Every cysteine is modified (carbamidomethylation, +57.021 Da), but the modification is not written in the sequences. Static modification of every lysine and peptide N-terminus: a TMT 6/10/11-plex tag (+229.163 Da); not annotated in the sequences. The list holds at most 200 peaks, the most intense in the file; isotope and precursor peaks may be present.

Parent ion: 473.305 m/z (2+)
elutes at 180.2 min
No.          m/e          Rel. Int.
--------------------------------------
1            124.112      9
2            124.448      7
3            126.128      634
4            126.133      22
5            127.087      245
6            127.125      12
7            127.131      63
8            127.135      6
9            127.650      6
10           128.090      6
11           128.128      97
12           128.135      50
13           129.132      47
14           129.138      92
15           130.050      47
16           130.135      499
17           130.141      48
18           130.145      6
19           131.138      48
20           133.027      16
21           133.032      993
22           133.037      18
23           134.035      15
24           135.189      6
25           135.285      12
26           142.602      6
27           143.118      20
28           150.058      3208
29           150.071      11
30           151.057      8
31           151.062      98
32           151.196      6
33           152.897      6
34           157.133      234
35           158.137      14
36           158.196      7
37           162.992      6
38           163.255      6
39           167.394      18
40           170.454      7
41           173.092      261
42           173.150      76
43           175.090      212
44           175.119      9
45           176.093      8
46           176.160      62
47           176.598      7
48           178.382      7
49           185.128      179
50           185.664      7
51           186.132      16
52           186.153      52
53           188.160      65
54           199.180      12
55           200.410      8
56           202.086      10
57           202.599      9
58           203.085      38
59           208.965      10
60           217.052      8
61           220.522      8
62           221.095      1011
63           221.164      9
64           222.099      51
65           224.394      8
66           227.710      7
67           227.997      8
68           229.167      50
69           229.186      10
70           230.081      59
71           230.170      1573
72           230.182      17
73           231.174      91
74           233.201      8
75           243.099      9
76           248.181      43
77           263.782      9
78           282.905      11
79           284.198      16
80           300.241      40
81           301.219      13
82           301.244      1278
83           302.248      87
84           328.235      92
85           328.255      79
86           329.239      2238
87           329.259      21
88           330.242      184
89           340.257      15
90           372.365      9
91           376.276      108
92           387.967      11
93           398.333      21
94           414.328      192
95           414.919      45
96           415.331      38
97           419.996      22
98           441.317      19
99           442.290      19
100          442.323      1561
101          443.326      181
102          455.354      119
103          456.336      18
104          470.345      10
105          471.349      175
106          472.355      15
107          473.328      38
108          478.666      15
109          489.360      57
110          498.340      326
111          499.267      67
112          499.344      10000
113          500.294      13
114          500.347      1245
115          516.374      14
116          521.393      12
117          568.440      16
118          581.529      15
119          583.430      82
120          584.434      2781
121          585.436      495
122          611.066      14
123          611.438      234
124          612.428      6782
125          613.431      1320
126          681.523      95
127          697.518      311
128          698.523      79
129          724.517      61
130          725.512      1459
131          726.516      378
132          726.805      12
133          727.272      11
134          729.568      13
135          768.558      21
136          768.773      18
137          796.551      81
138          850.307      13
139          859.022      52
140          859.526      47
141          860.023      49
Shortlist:
#1 VLGILAM (prob. 99%)
Mods: only the fixed ones; Molecular formula: C41[13C]4H81N8[15N]O10S; Matched intensity: 90%; Bond coverage: 6 of 6; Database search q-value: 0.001; Protein: Inorganic pyrophosphatase (PPA1, Q15181); Residues: 140-146; Taxon: Homo sapiens; Neutral mass: 944.595 Da; Cleavage: one end was not made by the enzyme; Stretches of unproven order: none
What each peak is:
| m/z | ion |
|---|---|
| 499.34 | b3+ |
| 612.43 | b4+ |
| 150.06 | y1+ |
| 584.43 | a4+ |
| 329.24 | b1+ |
| 230.17 | cleaved tag |
| 442.32 | b2+ |
| 725.51 | b5+ |
| 613.43 | b4+ iso1 |
| 301.24 | a1+ |
| 500.35 | b3+ iso1 |
| 221.10 | y2+ |
| 126.13 | reporter ion |
| 130.14 | reporter ion |
| 585.44 | a4+ iso1 |
| 726.52 | b5+ iso1 |
| 697.52 | a5+ |
| 157.13 | internal LA-CO |
| 414.33 | a2+ |
| 330.24 | b1+ iso1 |
| 443.33 | b2+ iso1 |
| 185.13 | internal LA |
| 471.35 | a3+ |
| 151.06 | y1+ iso1 |
| 128.13 | reporter ion |
| 129.14 | reporter ion |
| 231.17 | cleaved tag iso1 |
| 302.25 | a1+ iso1 |
| 796.55 | b6+ |
| 698.52 | a5+ iso1 |
| 127.13 | reporter ion |
| 222.10 | y2+ iso1 |
| 128.14 | reporter ion |
| 131.14 | reporter ion |
| 130.14 | reporter ion |
| 129.13 | reporter ion |
| 415.33 | a2+ iso1 |
| 203.09 | y2-H2O+ |
| 126.13 | reporter ion |
| 768.56 | a6+ |
| 284.20 | internal LGI |
| 186.13 | internal LA iso1 |
| 472.36 | a3+ iso1 |
| 158.14 | internal LA-CO iso1 |
| 127.13 | reporter ion |
| 130.15 | reporter ion |
| 127.14 | reporter ion |

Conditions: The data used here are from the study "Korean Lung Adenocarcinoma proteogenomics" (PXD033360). The analysed material came from Homo sapiens. The digesting enzyme was trypsin. Spectra were recorded on Q Exactive using HCD fragmentation.